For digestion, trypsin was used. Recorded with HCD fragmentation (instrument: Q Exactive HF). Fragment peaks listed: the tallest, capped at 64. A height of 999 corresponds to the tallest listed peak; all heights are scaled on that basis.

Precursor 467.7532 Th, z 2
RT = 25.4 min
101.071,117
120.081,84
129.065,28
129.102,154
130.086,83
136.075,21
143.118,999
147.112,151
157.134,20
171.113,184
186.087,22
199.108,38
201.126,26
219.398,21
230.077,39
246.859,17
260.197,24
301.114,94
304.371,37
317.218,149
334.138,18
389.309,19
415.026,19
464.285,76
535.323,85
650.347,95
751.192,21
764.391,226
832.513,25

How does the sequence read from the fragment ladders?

Given a precursor m/z of 467.7532 and a charge of 2+, the neutral mass equals 933.492 Da.

The y-ion series, read from the C-terminus, with a start of 19.018 (water plus a proton):
y1 147.112: +128.094 = K
y2 260.197: +113.085 = L/I
y3 317.218: +57.021 = G
y4 464.285: +147.067 = F
y5 535.323: +71.038 = A
y6 650.347: +115.024 = D
y7 764.391: +114.044 = N
What is left from the last y ion to MH+: 170.11 = a gap that fits A + V, or G + L/I (order open)

So far the sequence reads [170.11]NDAFGLK, with masses in place of the unread parts. I and L are not distinguished.

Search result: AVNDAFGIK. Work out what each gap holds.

The gap of 170.11 is AV, calculated 170.106.
Peptide mass: 933.492 Da (calculated).

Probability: 99%
Assignments: 147.112 y1+ | 260.197 y2+ | 317.218 y3+ | 464.285 y4+ | 535.323 y5+ | 650.347 y6+ | 764.391 y7+ | 171.113 b2+ | 129.102 y1-H2O+ | 130.086 y1-NH3+ | 143.118 a2+ | 230.077 int ND | 301.114 int NDA | 334.138 int DAF | 120.081 F immonium